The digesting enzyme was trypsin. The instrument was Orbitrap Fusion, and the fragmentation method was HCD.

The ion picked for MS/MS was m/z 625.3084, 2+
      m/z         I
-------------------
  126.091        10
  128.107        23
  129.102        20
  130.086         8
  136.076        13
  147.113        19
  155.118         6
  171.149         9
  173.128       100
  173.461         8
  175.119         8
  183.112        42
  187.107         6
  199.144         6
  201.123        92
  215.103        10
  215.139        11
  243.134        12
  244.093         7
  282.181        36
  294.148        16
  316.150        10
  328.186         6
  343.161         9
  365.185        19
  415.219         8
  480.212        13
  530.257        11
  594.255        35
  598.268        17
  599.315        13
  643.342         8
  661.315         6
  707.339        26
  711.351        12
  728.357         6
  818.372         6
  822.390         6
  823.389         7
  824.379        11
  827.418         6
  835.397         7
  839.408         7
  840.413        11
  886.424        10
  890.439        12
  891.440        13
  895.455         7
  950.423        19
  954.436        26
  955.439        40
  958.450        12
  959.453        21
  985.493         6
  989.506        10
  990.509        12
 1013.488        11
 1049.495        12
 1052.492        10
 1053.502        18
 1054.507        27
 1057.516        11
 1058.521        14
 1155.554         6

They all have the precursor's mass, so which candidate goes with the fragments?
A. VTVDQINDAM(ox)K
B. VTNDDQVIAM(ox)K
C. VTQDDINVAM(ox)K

Best fit: A
Matched ions (b and y): 11 for A, 5 for B and 5 for C.

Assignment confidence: very high
Labelled peaks: 129.10: y1-H2O, 130.09: y1-NH3, 147.11: y1, 173.13: a2, 183.11: b2-H2O, 187.11: internal VD-CO, 201.12: b2, 215.10: internal VD, 244.09: internal DQ, 282.18: b3-H2O, 294.15: y2, 316.15: internal TVD, 343.16: internal VDQ, 365.19: y3, 415.22: b4, 480.21: y4, 530.26: y5-CH4SO, 594.26: y5, 643.34: y6-CH4SO, 707.34: y6, 818.37: y7-NH3, 835.40: y7, 886.42: y8-CH4SO, 950.42: y8, 985.49: y9-CH4SO, 1049.50: y9